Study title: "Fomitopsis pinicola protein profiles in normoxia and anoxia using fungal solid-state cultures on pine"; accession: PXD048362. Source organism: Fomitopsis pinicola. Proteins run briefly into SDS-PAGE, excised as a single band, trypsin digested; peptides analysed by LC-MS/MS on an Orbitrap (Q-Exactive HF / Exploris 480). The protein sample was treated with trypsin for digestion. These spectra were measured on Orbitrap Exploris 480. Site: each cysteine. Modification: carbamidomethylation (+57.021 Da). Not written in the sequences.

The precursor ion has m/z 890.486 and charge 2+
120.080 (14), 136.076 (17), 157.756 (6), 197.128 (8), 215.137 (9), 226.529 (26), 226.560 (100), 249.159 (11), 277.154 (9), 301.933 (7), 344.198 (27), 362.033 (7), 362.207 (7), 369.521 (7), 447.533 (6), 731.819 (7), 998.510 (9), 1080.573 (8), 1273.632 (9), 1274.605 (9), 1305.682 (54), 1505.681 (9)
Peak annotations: 120.080 (imm(F)), 197.128 (b2-H2O), 215.137 (b2), 344.198 (b3-H2O), 362.207 (b3), 1080.573 (y10), 1305.682 (y12)
Sequences that fit: {"ITFIPQDATLFSGTLR": "probable, 90%"}
Cleavages seen: 4 of 15
Precursor neutral mass: 1778.957 Da